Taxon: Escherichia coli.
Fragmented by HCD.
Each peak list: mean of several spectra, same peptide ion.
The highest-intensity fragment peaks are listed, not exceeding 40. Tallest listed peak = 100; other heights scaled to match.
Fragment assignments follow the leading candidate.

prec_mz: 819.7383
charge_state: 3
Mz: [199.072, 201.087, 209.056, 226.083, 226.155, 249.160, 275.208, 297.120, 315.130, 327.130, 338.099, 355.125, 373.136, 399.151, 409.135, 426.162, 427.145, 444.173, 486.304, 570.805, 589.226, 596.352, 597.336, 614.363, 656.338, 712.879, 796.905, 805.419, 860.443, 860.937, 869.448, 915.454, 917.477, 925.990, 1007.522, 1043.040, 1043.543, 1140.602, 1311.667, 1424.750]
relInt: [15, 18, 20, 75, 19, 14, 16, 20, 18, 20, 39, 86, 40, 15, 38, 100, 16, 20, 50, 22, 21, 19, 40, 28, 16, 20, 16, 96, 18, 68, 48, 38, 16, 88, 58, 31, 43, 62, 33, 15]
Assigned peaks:
internal EA 201.09
b2-H2O+ 226.08
internal PK 226.16
y2+ 275.21
internal NEA-H2O 297.12
internal NEA 315.13
b3-H2O+ 355.13
b3+ 373.14
b4-H2O+ 426.16
b4-NH3+ 427.15
b4+ 444.17
y4+ 486.30
y10++ 570.81
b5-H2O+ 589.23
y5-NH3+ 597.34
y5+ 614.36
y12++ 656.34
y13++ 712.88
y15-NH3++ 796.91
y15++ 805.42
y16-H2O++ 860.44
y16-NH3++ 860.94
y16++ 869.45
y8+ 915.45
y17-NH3++ 917.48
y17++ 925.99
y18++ 1007.52
y19++ 1043.04
y9+ 1043.54
y10+ 1140.60
y12+ 1311.67
y13+ 1424.75
Shortlist:
  ENEAYLQGQLGNPKGEDQPNKK: near certain
Mods: none
Elemental formula: C104H165N31O38
Monoisotopic mass: 2456.1932 Da